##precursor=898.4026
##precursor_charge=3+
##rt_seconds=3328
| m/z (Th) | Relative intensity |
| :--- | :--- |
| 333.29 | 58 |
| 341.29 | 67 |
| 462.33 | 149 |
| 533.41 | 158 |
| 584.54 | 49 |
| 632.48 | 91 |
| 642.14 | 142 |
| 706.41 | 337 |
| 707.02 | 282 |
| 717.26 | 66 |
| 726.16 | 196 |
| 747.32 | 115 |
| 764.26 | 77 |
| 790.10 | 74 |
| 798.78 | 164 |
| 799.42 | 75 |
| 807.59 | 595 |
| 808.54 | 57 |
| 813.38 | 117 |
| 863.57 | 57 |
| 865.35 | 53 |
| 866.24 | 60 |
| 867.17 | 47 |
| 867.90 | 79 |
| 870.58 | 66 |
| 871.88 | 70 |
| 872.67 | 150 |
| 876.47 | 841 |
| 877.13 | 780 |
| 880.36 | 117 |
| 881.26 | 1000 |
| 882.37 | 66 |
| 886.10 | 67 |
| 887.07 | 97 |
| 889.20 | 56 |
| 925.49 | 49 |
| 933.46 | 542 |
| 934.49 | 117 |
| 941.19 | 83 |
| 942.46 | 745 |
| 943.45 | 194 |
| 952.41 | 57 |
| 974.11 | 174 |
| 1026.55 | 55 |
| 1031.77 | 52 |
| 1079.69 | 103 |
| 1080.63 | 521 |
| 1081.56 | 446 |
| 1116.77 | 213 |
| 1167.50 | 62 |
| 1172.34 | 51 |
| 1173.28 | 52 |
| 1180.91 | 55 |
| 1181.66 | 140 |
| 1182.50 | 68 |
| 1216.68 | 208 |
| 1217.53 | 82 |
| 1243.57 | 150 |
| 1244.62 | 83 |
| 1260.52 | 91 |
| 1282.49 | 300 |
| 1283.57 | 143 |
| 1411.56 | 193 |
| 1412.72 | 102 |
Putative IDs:
  NHNGINYEPQDPAYFGEDVAEASR 99%
PTMs: none; Theoretical neutral mass: 2692.1790 Da; Error: +2.6 ppm; Share of listed intensity explained: 74%; Precursor neutral mass: 2692.186 Da
Identified fragments:
881.26,b_15 2+
876.47,y_8
942.46,b_8
807.59,b_14 2+
933.46,y_9
1080.63,y_10
1081.56,y_10 isotope
706.41,y_13 2+
1282.49,b_11
1116.77,b_20 2+
1216.68,b_22 2+
726.16,b_13 2+
943.45,b_8 isotope
1411.56,y_13
974.11,b_17 2+
533.41,y_5
1243.57,y_11
462.33,y_4
1283.57,b_11 isotope
642.14,b_11 2+
813.38,b_7
934.49,y_9 isotope
747.32,y_7
1079.69,y_19 2+
1412.72,y_13 isotope
632.48,y_6
1260.52,b_23 2+
941.19,y_17 2+
1244.62,y_11 isotope
764.26,y_14 2+
1167.50,b_10
333.29,y_3
1180.91,b_21 2+
1031.77,b_18 2+
925.49,b_8-NH3
584.54,b_10 2+

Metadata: The sample was taken from Magallana gigas. The sample: material: gill mitochondria. The sample was digested using trypsin. Ion dissociation was performed by CID. Fragment tolerance: 0.5 m/z.